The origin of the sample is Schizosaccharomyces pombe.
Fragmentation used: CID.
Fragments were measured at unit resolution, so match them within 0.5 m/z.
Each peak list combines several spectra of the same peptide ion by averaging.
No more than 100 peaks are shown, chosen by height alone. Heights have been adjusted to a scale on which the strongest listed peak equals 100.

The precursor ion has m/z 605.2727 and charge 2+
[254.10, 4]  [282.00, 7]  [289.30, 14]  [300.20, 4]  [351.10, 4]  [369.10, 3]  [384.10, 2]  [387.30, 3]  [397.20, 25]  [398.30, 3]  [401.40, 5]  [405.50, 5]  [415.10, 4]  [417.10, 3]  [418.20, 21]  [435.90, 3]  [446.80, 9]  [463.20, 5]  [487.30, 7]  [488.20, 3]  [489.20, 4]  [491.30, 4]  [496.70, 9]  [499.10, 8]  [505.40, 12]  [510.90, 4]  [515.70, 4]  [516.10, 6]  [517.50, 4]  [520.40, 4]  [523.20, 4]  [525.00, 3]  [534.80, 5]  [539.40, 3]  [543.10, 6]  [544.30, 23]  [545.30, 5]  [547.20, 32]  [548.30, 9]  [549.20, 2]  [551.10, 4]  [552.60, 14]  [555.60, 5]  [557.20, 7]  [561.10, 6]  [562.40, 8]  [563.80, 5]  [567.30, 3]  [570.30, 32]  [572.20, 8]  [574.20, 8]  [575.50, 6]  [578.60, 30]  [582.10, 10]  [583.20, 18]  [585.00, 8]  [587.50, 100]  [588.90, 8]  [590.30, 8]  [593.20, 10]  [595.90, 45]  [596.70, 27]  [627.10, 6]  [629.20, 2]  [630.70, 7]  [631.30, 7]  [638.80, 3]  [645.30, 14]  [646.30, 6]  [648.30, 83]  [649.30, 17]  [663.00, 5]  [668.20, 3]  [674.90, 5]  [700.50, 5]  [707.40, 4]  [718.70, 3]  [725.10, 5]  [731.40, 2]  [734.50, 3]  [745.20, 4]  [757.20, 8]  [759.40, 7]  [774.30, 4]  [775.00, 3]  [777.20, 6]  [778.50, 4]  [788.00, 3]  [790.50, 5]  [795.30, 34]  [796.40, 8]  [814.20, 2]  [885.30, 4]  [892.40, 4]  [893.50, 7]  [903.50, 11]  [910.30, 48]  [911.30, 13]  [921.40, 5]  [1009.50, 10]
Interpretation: EAVDFTEENR 0.99
Chemical formula: C50H76N14O21 | Monoisotopic mass: 1208.5309 Da | Explained intensity: 44% | Protein's organism: Schizosaccharomyces pombe
Peak annotations: 289.30 -> y2 | 300.20 -> b3 | 397.20 -> b4-H2O | 415.10 -> b4 | 418.20 -> y3 | 446.80 -> y7-H2O 2+ | 505.40 -> y8 2+ | 544.30 -> b5-H2O | 545.30 -> b5-H2O isotope | 547.20 -> y4 | 548.30 -> y4 isotope | 595.90 -> p-H2O 2+ | 631.30 -> y5-NH3 | 645.30 -> b6-H2O | 646.30 -> b6-H2O isotope | 648.30 -> y5 | 649.30 -> y5 isotope | 774.30 -> b7-H2O | 795.30 -> y6 | 796.40 -> y6 isotope | 892.40 -> y7-H2O | 910.30 -> y7 | 911.30 -> y7 isotope | 921.40 -> b8 | 1009.50 -> y8